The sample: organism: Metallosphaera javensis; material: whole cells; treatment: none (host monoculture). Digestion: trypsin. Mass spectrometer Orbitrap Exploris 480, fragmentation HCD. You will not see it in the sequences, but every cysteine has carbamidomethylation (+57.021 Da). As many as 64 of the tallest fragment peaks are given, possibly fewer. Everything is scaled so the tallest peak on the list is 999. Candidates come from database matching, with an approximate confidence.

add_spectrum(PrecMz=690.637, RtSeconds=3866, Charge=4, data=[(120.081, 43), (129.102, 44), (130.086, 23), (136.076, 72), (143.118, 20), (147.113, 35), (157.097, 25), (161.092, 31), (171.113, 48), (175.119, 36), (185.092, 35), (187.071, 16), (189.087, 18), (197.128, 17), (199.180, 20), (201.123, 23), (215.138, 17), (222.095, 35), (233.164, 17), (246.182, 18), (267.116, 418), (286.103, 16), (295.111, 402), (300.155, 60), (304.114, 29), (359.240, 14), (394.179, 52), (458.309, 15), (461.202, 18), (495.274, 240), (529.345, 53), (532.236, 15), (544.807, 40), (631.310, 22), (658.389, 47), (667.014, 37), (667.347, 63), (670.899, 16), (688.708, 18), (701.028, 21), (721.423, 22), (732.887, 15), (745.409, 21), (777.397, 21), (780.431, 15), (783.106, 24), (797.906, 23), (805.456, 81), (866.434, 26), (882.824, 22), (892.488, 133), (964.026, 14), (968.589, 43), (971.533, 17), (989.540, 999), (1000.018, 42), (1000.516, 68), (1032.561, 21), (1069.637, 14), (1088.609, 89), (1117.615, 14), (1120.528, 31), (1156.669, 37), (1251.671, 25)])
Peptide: IGEILGLHEDQLTALSTPERVIQVK
Assignment confidence: 90%
Elemental formula: C122H207N33O39 | Calculated monoisotopic mass: 2758.5229 Da | Bonds covered: 14 of 24 | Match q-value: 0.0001 | Order taken from the database: G6-L7, E9-L12, A14-L15, P18-Q23
Labelled peaks: 129.102 y(1)-H2O, 130.086 y(1)-NH3, 143.118 a(2), 147.113 y(1), 171.113 b(2), 246.182 y(2), 300.155 b(3), 670.899 y(12)++, 688.708 y(18)+++, 721.423 y(13)++, 745.409 y(20)+++, 783.106 y(21)+++, 882.824 y(24)+++, 964.026 y(17)++, 968.589 y(8), 1000.516 b(19)-H2O++, 1032.561 y(18)++, 1069.637 y(9), 1117.615 y(20)++, 1156.669 y(10)